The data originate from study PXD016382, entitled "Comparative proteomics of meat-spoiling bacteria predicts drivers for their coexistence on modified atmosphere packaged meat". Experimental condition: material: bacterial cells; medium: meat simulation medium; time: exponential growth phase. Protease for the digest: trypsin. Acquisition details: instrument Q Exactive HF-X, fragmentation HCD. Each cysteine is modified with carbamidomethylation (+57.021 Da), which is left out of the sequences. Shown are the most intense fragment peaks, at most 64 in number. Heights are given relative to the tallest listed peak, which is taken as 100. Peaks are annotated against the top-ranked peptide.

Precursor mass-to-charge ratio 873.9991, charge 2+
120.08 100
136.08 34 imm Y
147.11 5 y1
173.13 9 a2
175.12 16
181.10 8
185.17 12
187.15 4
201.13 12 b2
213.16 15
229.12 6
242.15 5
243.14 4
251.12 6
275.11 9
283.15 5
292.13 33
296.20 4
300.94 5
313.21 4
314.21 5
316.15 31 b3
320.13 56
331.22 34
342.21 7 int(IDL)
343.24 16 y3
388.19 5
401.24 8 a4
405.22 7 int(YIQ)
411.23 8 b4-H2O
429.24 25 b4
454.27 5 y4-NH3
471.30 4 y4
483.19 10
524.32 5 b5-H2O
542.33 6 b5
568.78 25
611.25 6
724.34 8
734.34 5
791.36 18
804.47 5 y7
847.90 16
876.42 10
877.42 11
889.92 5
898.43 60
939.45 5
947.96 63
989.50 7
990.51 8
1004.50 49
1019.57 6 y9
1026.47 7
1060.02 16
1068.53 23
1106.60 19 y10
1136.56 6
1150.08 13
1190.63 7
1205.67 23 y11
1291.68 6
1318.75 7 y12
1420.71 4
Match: SIDLIVSNTGYIQPVK
Est. probability: 99%
PTMs: none
Chemical formula: C79H131N19O25
Explained intensity: 25%
Cleavages seen: 10 of 15
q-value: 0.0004
From protein: Probable butyrate kinase (buk, A0A2X0QIZ3)
Organism: Brochothrix thermosphacta
Precursor neutral mass: 1745.984 Da